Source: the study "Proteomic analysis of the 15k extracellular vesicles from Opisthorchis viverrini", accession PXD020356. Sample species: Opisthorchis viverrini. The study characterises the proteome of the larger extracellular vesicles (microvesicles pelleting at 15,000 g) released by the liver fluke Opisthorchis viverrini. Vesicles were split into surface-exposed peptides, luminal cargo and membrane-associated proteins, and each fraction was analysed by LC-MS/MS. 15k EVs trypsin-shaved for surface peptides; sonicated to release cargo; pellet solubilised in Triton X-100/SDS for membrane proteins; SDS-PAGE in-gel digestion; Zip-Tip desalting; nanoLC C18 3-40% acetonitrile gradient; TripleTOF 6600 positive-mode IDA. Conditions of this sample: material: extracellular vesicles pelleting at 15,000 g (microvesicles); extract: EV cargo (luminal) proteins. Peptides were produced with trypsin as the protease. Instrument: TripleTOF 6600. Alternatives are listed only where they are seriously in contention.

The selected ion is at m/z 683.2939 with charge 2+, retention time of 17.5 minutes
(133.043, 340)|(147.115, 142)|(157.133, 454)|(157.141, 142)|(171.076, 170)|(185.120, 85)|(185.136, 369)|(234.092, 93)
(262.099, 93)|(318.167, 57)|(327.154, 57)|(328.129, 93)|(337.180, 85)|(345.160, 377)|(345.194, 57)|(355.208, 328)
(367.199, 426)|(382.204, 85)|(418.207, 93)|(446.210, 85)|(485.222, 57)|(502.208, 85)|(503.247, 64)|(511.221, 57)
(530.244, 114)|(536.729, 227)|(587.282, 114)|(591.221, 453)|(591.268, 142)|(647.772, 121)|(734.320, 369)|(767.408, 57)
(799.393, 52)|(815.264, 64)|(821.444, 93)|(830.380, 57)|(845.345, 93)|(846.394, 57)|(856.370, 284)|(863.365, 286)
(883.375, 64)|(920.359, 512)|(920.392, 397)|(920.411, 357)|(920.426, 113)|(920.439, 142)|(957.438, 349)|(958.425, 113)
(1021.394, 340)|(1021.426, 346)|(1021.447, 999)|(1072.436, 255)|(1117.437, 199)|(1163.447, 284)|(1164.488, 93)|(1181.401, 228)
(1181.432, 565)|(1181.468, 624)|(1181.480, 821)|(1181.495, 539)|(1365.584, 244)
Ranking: {"ALC(cam)TGEM(ox)GYGYK": 0.99}
Mods: carbamidomethylation on C3 and oxidation on M7
Monoisotopic mass: 1364.5741 Da
Error: -0.6 ppm
Intensity explained: 38%
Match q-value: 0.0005
Measured neutral mass: 1364.573 Da
Order not fixed by the main ion series: G8-Y9, G10-Y11
Fragment ions:
(133.043, 340) "C(cam) immonium"|(147.115, 142) "y_1"|(157.133, 454) "a_2"|(157.141, 142) "?"|(171.076, 170) "?"|(185.120, 85) "?"|(185.136, 369) "?"|(234.092, 93) "?"
(262.099, 93) "?"|(318.167, 57) "?"|(327.154, 57) "b_3-H2O"|(328.129, 93) "?"|(337.180, 85) "?"|(345.160, 377) "b_3"|(345.194, 57) "?"|(355.208, 328) "?"
(367.199, 426) "y_3"|(382.204, 85) "?"|(418.207, 93) "?"|(446.210, 85) "b_4"|(485.222, 57) "b_5-H2O"|(502.208, 85) "y_9-H2O 2+"|(503.247, 64) "?"|(511.221, 57) "y_9 2+"
(530.244, 114) "?"|(536.729, 227) "?"|(587.282, 114) "y_5"|(591.221, 453) "?"|(591.268, 142) "?"|(647.772, 121) "y_11 2+"|(734.320, 369) "y_6"|(767.408, 57) "?"
(799.393, 52) "?"|(815.264, 64) "?"|(821.444, 93) "?"|(830.380, 57) "?"|(845.345, 93) "y_7-H2O"|(846.394, 57) "?"|(856.370, 284) "?"|(863.365, 286) "y_7"
(883.375, 64) "?"|(920.359, 512) "?"|(920.392, 397) "y_8"|(920.411, 357) "?"|(920.426, 113) "?"|(920.439, 142) "?"|(957.438, 349) "y_9-CH4SO"|(958.425, 113) "?"
(1021.394, 340) "?"|(1021.426, 346) "y_9"|(1021.447, 999) "?"|(1072.436, 255) "?"|(1117.437, 199) "?"|(1163.447, 284) "y_10-H2O"|(1164.488, 93) "?"|(1181.401, 228) "?"
(1181.432, 565) "?"|(1181.468, 624) "y_10"|(1181.480, 821) "?"|(1181.495, 539) "?"|(1365.584, 244) "p"